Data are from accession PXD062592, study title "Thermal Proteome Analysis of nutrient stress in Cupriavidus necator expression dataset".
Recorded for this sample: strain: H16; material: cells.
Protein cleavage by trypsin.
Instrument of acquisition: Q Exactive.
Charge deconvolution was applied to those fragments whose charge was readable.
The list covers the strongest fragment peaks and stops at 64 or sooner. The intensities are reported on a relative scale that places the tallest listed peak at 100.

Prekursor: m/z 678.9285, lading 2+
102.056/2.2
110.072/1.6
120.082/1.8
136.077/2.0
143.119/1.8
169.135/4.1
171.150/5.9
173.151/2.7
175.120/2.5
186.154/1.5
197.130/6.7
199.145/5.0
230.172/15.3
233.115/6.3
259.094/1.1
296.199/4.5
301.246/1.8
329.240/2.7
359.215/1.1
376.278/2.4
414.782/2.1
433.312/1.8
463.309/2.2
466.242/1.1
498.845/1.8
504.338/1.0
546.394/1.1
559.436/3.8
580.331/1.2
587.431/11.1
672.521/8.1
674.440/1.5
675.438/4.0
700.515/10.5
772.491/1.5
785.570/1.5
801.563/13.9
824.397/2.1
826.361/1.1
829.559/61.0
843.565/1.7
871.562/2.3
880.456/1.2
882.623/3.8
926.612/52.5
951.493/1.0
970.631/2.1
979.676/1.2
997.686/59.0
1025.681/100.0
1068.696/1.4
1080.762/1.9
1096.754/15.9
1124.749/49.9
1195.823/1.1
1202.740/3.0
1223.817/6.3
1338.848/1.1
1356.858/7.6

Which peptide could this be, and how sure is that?
1. [+229.1629]-K[+229.1629]LEPVVVD [near certain, 99%]

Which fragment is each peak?
| m/z | ion |
|---|---|
| 102.056 | immonium E |
| 169.135 | int. PV-CO |
| 171.150 | int. VV-CO |
| 197.130 | int. PV |
| 199.145 | int. VV |
| 230.172 | cleaved tag |
| 233.115 | y2 |
| 296.199 | int. PVV |
| 504.338 | b5-H2O++ |
| 559.436 | a1 |
| 587.431 | b1 |
| 672.521 | a2 |
| 700.515 | b2 |
| 801.563 | a3 |
| 829.559 | b3 |
| 926.612 | b4 |
| 997.686 | a5 |
| 1025.681 | b5 |
| 1096.754 | a6 |
| 1124.749 | b6 |
| 1195.823 | a7 |
| 1223.817 | b7 |
| 1356.858 | precursor |

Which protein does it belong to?
Putative branched-chain amino acid transport protein (ABC superfamily, peri_bind) (CNECB9_4980021, A0A1K0IN95), residues 72 to 79 (not unique: other genes encoding it, 2).

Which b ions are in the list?
b1, b2, b3, b4, b5, b6 and b7.

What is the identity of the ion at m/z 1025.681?
m/z 1025.681 is b5: the first 5 residues (KLEPV), charge 1+.